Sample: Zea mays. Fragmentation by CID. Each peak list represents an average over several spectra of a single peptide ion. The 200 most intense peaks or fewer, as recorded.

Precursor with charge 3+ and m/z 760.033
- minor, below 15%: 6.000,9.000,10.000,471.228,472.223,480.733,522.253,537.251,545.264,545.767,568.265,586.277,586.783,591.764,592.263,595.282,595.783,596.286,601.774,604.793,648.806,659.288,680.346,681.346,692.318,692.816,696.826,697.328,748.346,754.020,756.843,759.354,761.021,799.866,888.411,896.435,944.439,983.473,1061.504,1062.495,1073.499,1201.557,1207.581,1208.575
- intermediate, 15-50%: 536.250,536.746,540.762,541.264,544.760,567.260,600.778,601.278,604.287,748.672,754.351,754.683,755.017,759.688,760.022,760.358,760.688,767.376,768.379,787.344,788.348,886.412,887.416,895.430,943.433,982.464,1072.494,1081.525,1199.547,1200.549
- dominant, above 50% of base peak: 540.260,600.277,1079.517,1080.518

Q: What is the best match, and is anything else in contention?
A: FSVHGMQVGQQPSQSIMNFR, almost certain

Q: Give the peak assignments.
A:
1079.52,y9+
540.26,y9++
600.28,b11++
1080.52,y9+ M+1
540.76,y9++ M+1
886.41,b8+
767.38,y6+
760.36,precursor+++ M+1
600.78,b11++ M+1
1199.55,b11+
787.34,b7+
760.02,precursor+++
1081.53,y9+ M+2
760.69,precursor+++ M+2
567.26,y4+
536.25,b10++
541.26,y9++ M+2
754.35,precursor-NH3+++
887.42,b8+ M+1
943.43,b9+
1200.55,b11+ M+1
895.43,y7+
982.46,y8+
768.38,y6+ M+1
601.28,b11++ M+2
536.75,b10++ M+1
754.68,precursor-NH3+++ M+1
755.02,precursor-NH3+++ M+2
604.29,y10++
788.35,b7+ M+1
680.35,y5+
759.35,a7+
591.76,b11-NH3++
761.02,precursor+++ M+3
944.44,b9+ M+1
983.47,y8+ M+1
604.79,y10++ M+1
595.78,y10-NH3++
888.41,b8+ M+2
595.28,y10-H2O++
896.44,y7+ M+1
568.27,y4+ M+1
596.29,y10-NH3++ M+1
754.02,precursor-H2O+++
681.35,y5+ M+1
659.29,b6+
1201.56,b11+ M+2
692.32,b13++
537.25,b10++ M+2
592.26,b11-NH3++ M+1
1062.50,y9-NH3+
799.87,b15++
472.22,b9++
692.82,b13++ M+1
601.77,b11++ M+3
1208.58,y10+ M+1
648.81,b12++
1061.50,y9-H2O+
471.23,b4+
1207.58,y10+
696.83,y12++